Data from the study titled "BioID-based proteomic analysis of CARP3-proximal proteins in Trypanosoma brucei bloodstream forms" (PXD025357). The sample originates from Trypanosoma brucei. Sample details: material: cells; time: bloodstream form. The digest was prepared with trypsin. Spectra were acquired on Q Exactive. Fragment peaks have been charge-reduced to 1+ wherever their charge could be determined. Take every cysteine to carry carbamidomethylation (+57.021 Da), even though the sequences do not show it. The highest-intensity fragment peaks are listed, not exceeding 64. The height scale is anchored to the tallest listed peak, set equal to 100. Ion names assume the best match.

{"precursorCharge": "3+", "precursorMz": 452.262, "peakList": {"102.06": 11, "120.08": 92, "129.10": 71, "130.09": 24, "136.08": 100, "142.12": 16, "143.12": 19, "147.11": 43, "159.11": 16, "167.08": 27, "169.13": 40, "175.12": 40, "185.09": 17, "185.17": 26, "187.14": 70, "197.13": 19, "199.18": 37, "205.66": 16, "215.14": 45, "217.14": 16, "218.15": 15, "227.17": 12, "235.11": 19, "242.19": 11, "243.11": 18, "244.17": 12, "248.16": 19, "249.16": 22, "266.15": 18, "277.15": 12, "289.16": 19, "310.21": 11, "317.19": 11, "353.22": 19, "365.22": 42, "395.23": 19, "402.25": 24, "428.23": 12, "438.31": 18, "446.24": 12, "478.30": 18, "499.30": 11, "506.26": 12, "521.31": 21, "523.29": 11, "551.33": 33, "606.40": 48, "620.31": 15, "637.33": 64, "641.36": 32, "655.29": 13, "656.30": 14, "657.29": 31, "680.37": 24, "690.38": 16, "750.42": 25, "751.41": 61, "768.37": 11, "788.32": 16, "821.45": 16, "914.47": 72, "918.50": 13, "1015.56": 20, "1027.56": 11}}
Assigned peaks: 147.11 y1 +K; 551.33 y5; 680.37 y6 +E; 751.41 y7 +A; 914.47 y8 +Y; 1027.56 y9 +I; 215.14 b2 +IT; 129.10 y1-H2O; 130.09 y1-NH3; 242.19 y2-H2O; 197.13 b2-H2O; 310.21 b3-H2O; 187.14 a2; 102.06 imm. E; 136.08 imm. Y
First choice: ITLIYAEGPHLK, probability 99%
Molecular formula: C64H103N15O17
Share of listed intensity explained: 36%
Protein: Uncharacterized protein (Tb11.47.0007, Q387B0)
Species: Trypanosoma brucei
Residues the ladder does not order: I1-T2, G8-L11